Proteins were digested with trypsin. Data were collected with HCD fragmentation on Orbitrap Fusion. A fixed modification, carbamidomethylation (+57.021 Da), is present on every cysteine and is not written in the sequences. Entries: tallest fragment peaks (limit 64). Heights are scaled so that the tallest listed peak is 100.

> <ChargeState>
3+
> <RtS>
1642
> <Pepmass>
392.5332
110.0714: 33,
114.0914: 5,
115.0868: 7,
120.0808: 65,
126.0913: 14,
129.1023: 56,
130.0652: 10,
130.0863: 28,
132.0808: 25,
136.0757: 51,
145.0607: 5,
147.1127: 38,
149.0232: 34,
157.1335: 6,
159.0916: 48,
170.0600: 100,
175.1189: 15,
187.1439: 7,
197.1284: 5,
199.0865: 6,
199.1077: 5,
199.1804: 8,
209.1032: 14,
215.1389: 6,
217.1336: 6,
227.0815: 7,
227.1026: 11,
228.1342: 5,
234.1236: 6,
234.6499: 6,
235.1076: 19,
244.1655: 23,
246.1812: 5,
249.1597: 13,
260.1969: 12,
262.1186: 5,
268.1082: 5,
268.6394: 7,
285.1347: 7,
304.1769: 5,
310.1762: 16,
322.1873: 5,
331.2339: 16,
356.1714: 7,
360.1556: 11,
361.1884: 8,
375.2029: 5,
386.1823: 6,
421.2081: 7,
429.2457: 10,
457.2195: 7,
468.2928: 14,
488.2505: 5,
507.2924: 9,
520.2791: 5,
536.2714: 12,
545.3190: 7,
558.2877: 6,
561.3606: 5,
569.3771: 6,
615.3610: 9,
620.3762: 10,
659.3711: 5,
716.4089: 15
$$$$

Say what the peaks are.
m/z 147.1127: y1 +K
m/z 260.1969: y2 +L
m/z 331.2339: y3 +A
m/z 468.2928: y4 +H
m/z 234.6499: y4++
m/z 615.3610: y5 +F
m/z 716.4089: y6 +T
m/z 129.1023: y1-H2O
m/z 130.0863: y1-NH3
m/z 322.1873: internal HAL
m/z 356.1714: internal FHA
m/z 386.1823: internal TFH
m/z 457.2195: internal TFHA
m/z 110.0714: imm H
m/z 120.0808: imm F
m/z 159.0916: imm W

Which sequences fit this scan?
WGSETFHALK
Estimated probability: 99%

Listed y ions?
y1, y2, y3, y4, y5 and y6.

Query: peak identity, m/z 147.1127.
The peak at m/z 147.1127 is the ion y1, which here means the last residue (K), charge 1+.